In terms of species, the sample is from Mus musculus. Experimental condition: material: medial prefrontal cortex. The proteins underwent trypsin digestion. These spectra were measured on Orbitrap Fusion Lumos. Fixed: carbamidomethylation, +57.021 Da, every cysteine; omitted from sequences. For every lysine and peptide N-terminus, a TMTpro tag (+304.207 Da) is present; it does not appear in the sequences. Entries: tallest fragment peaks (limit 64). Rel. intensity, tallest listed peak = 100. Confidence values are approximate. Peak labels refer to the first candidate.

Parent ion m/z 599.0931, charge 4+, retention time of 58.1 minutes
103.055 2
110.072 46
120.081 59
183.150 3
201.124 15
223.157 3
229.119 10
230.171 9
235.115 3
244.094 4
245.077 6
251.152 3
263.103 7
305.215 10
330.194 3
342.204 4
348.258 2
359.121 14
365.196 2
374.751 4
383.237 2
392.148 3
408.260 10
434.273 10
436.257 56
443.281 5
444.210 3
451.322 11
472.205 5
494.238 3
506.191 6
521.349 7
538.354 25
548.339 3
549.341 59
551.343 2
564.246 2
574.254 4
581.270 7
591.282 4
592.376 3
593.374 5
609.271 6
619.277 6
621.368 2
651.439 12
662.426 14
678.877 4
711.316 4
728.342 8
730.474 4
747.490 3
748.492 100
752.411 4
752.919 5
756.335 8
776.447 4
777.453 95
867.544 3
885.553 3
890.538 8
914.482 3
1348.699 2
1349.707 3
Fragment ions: y1+ at 451.32, y2+ at 538.35, y3+ at 651.44, y4+ at 748.49, y4++ at 374.75, y5+ at 885.55, y5++ at 443.28, y8++ at 621.37, y9++ at 678.88, y10++ at 752.41, b1+ at 436.26, b2+ at 549.34, b3+ at 662.43, b4+ at 777.45, b5+ at 890.54, y4-H2O+ at 730.47, y5-H2O+ at 867.54, y5-H2O++ at 434.27, a1+ at 408.26, a2+ at 521.35, internal LS at 201.12, internal LH-CO at 223.16, internal LD at 229.12, internal EN at 244.09, internal DE at 245.08, internal LH at 251.15, internal FD at 263.10, internal LLD at 342.20, internal DEN at 359.12, internal NLH at 365.20, internal FDE at 392.15, internal DENL at 472.21, internal ENLH at 494.24, internal FDEN at 506.19, imm. H at 110.07, imm. F at 120.08, tag ion at 305.22, y10++ M+1 at 752.92
Peptide matches:
1) MLLDIFDENLHPLSK - 99%
Mass error: +4.7 ppm | Share of listed intensity explained: 86% | Bonds covered: 12 of 14 | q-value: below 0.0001 | From protein: Cyclin-Y (Ccny, Q8BGU5) | Protein positions: 140-154